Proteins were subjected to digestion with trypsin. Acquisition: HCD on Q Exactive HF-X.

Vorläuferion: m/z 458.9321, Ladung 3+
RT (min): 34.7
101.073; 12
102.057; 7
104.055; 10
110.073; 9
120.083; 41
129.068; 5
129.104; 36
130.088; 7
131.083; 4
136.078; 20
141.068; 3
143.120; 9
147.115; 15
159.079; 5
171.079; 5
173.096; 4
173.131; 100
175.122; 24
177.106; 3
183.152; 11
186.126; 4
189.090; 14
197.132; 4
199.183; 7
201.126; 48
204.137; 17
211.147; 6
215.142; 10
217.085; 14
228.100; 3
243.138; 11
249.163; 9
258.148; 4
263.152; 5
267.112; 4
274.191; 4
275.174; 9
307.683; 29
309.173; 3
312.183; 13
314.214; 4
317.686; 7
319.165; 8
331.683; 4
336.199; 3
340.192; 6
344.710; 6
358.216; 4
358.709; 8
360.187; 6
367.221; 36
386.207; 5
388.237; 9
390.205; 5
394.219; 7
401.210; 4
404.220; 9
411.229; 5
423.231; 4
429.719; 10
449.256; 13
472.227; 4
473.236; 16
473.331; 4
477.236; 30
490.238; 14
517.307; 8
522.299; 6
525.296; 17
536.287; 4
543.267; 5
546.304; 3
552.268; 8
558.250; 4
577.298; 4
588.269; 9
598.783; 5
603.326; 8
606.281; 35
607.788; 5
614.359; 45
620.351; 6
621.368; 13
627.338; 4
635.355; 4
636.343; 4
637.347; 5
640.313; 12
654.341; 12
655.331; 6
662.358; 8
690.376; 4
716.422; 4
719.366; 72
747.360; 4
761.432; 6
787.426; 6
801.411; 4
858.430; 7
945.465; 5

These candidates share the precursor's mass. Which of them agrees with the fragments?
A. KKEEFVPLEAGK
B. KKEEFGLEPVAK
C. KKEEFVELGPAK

Select A (KKEEFVPLEAGK). In terms of matched b and y ions, the counts are 12 for A, 7 for B and 8 for C.

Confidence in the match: confident, 99%
Matched peaks: 147.115 is y1; 204.137 is y2; 275.174 is y3; 404.220 is y4; 517.307 is y5; 614.359 is y6; 307.683 is y6²⁺; 129.104 is b2²⁺; 258.148 is b4²⁺; 662.358 is b5; 331.683 is b5²⁺; 761.432 is b6; 130.088 is y1-NH3; 186.126 is y2-H2O; 386.207 is y4-H2O; 340.192 is PLE internal; 411.229 is PLEA internal; 102.057 is imm(E); 120.083 is imm(F)
Probable co-eluting peptide: KMTELQGTSGFEHNVR/4 at m/z 459.23, with 175.122 is y1; 274.191 is y2; 388.237 is y3; 490.238 is b4; 525.296 is y4; 603.326 is b5; 654.341 is y5; 801.411 is y6; 858.430 is y7; 945.465 is y8